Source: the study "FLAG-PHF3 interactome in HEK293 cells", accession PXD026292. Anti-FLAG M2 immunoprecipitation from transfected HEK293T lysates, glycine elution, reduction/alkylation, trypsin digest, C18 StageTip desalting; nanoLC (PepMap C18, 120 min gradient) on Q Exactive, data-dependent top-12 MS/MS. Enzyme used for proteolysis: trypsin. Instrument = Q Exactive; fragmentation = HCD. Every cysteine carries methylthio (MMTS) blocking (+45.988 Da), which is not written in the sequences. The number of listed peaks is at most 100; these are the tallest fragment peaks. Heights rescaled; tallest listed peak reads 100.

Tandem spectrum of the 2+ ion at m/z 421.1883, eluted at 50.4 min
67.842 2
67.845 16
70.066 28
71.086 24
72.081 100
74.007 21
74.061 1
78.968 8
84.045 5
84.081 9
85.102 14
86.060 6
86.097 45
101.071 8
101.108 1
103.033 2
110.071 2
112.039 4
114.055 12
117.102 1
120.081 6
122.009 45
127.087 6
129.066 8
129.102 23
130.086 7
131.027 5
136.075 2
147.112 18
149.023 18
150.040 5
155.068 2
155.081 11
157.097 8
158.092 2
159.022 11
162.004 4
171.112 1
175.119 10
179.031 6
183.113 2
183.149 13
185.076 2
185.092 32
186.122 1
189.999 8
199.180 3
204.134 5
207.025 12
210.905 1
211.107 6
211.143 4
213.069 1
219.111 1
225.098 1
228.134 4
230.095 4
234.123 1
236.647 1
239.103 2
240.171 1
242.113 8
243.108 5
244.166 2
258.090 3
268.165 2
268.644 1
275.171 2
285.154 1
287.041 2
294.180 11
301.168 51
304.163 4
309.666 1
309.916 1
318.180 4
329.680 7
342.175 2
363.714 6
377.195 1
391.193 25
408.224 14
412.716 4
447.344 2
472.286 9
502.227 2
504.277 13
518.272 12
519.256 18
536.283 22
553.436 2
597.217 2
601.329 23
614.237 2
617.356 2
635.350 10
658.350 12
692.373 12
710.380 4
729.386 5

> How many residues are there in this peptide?
Residue count: 7.

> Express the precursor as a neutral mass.
That works out to 840.362 Da: (m/z − 1.00728) × 2.

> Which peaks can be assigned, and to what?
- 147.112: y1
- 294.180: y2
- 408.224: y3
- 536.283: y4
- 268.644: y4^2+
- 635.350: y5
- 318.180: y5^2+
- 692.373: y6
- 207.025: b2
- 129.102: y1-18
- 130.086: y1-17
- 391.193: y3-17
- 518.272: y4-18
- 519.256: y4-17
- 309.666: y5-17^2+
- 122.009: a1
- 179.031: a2
- 285.154: internal GVQ
- 342.175: internal VQN
- 72.081: immonium V
- 84.045: immonium Q-17
- 84.081: immonium K-17
- 101.071: immonium Q
- 101.108: immonium K
- 120.081: immonium F

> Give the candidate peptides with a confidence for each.
CGVQNFK
Match probability: 99%

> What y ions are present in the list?
y1, y2, y3, y4, y5 and y6.

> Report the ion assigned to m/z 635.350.
At m/z 635.350: y5, corresponding to the last 5 residues (VQNFK), charge 1+.